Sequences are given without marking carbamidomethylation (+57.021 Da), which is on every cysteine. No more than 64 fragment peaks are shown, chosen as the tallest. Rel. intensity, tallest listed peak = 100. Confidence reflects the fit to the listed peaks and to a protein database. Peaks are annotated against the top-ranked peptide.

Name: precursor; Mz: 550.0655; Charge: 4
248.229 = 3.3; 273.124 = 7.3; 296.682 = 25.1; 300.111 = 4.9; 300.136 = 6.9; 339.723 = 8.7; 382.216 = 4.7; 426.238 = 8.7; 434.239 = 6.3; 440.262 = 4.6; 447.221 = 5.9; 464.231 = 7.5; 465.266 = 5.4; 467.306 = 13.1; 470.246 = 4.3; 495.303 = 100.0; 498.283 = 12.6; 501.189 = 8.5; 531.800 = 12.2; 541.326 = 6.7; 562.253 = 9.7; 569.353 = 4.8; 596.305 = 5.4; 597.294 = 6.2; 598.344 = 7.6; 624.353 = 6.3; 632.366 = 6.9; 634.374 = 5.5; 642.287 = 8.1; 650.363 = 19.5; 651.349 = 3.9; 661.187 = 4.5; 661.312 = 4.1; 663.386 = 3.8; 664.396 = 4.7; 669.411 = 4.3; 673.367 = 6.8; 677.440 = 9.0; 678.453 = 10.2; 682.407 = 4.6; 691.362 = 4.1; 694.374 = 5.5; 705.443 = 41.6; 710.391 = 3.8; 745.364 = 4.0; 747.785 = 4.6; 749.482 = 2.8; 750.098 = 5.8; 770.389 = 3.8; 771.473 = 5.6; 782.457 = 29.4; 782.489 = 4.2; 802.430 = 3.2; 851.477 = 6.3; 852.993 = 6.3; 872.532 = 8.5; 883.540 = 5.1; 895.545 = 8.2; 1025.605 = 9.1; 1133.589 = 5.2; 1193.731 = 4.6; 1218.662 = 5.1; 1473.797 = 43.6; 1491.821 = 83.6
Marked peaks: 296.682 [b6 2+] | 382.216 [b4] | 440.262 [y4] | 467.306 [a5] | 495.303 [b5] | 498.283 [y14 3+] | 632.366 [y12-NH3 2+] | 651.349 [b19 3+] | 705.443 [b7] | 782.457 [y7] | 895.545 [y8]
Leading candidate: AGRPIPIPN(deam)SGLQITQLGHVK
Confidence: low
Other contenders: AGRPIPIPNSGLQITQLGHVK as its M+1 isotope [very low]; AGRPIPIPNSGLQ(deam)ITQLGHVK [very low]
Precursor neutral mass: 2196.233 Da

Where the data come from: In terms of species, the sample is from Nicotiana benthamiana. Sample conditions: material: leaf; treatment: TurboID-EYFP-p14 (bait); extract: streptavidin enrichment of biotinylated proteins; dose: 200 µM biotin; time: 40 h post-infiltration plus 6 h biotin; method: timsTOF Pro 2, DDA. Digest: trypsin.